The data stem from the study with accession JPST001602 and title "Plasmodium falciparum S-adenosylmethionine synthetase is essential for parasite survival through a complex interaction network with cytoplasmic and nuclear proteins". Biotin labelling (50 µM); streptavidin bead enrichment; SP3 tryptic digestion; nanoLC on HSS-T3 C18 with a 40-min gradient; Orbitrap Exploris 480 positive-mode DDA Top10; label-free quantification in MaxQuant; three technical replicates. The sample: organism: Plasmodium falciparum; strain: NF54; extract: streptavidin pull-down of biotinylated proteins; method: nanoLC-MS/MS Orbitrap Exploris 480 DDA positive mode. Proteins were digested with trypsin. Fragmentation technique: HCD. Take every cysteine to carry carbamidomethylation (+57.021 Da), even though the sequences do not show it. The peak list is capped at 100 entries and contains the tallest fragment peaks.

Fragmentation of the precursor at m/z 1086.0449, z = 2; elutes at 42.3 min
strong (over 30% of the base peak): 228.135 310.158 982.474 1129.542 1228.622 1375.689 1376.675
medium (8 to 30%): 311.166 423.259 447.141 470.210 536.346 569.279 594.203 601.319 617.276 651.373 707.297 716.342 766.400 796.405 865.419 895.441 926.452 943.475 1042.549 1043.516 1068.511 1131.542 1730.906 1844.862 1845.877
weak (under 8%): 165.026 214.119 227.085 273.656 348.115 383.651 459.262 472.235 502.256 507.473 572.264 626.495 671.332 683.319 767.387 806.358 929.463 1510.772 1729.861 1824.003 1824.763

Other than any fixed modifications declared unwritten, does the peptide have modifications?
Yes, the peptide carries biotinylation on K5.

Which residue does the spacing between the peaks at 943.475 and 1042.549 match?
Observed 99.074, residue mass 99.068, matched to valine (V).

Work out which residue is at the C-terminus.
K (lysine).

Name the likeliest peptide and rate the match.
#1 INVDK(+226.08)FVFSEDDILYK - fairly high, 90%

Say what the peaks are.
423.259	y3 +LYK
536.346	y4 +I
651.373	y5 +D
766.400	y6 +D
895.441	y7 +E
982.474	y8 +S
1129.542	y9 +F
1228.622	y10 +V
1375.689	y11 +F
1729.861	y12 +K(+226.08)
865.419	y12^2+
1844.862	y13 +D
228.135	b2 +IN
796.405	b5 +VDK(+226.08)
943.475	b6 +F
1042.549	b7 +V
926.452	b6-NH3
214.119	int. NV
470.210	int. DK(+226.08)
569.279	int. VDK(+226.08)
601.319	int. K(+226.08)FV
617.276	int. DK(+226.08)F
683.319	int. NVDK(+226.08)
716.342	int. VDK(+226.08)F
1845.877	y13 isotope

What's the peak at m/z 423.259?
The ion y3 gives the peak at m/z 423.259; it corresponds to the last 3 residues (LYK), charge 1+.